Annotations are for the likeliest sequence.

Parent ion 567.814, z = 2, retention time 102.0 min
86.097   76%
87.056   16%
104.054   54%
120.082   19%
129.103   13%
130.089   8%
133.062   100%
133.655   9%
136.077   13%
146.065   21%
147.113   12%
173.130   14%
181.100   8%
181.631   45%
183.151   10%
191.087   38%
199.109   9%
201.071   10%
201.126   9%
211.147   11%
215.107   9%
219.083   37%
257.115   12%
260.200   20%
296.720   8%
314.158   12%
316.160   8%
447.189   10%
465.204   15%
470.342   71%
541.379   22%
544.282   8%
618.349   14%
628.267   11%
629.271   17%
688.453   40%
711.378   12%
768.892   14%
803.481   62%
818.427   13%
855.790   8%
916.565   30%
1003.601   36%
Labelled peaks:
86.097 → L/I immonium
470.342 → y4
803.481 → y7
104.054 → M immonium
688.453 → y6
191.087 → a2
219.083 → b2
1003.601 → y9
916.565 → y8
541.379 → y5
260.200 → y2
120.082 → F immonium
173.130 → internal-SL-28
129.103 → y1-18
314.158 → b3-18
147.113 → y1
211.147 → internal-PI
183.151 → internal-PI-28
201.071 → b2-18
447.189 → b4
201.126 → internal-SL
130.089 → y1-17
Best match: MSLDFAPILK
Estimated confidence: 99%
Next best: none close
Mods: none
Elemental formula: C53H87N11O14S
Explained intensity: 62%
Measured neutral mass: 1133.613 Da
Residues whose order the peaks leave open: P7-I8

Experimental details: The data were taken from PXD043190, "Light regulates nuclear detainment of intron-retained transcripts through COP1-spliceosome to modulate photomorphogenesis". The sample under study is from Arabidopsis thaliana. Sample conditions: genotype: DCS1 overexpression (YFP tag); treatment: immunoprecipitation bait DCS1 (YFP tag). Proteolysis was carried out with trypsin. The mass spectrometer used was Orbitrap Fusion, with HCD as the fragmentation method.